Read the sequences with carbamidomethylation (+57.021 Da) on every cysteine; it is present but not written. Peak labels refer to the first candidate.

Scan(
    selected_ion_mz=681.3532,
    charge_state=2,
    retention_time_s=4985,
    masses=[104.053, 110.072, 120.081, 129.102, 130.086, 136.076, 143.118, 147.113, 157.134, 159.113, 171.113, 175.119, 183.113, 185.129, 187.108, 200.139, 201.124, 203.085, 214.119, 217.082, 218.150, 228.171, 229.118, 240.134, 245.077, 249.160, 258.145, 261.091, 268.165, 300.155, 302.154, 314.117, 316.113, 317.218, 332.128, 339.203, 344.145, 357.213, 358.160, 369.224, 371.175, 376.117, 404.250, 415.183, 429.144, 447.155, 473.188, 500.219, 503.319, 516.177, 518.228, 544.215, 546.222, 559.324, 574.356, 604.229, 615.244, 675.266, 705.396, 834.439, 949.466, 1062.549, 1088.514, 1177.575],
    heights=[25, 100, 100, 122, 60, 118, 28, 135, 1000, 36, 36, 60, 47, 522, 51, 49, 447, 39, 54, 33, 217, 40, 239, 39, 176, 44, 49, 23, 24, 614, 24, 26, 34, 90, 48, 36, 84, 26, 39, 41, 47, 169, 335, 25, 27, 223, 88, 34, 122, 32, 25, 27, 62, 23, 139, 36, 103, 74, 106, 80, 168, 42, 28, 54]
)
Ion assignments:
104.053 Imm-M
129.102 y1-H2O
130.086 y1-NH3
143.118 int(AV-CO)
147.113 y1
157.134 a2
159.113 int(VS-CO)
171.113 int(AV)
185.129 b2
187.108 int(VS)
200.139 y2-H2O
201.124 y2-NH3
203.085 int(MA)
217.082 int(DE-CO)
218.150 y2
229.118 int(LD)
240.134 int(AVS-H2O)
245.077 int(DE)
258.145 int(AVS)
261.091 int(EM)
300.155 b3
302.154 int(MAV)
314.117 int(EMA-H2O)
317.218 y3
332.128 int(EMA)
344.145 int(DID)
357.213 int(AVSV)
358.160 int(IDE)
376.117 int(DEM)
404.250 y4
447.155 int(DEMA)
473.188 int(DIDE)
503.319 y5
574.356 y6
705.396 y7
834.439 y8
949.466 y9
1062.549 y10
1177.575 y11
ID: ALDIDEMAVSVAK
ID confidence: confident
Other candidates: none
Modifications: none
Monoisotopic mass: 1360.6908 Da
Bonds covered: 11 of 12
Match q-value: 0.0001
Residues the ladder does not order: A1-L2

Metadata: The sample under study is from Staphylococcus aureus. Sample conditions: strain: SA191REV (sequence type 239); material: cells; medium: LB. Cleaved with trypsin. For these measurements the instrument was Q Exactive HF.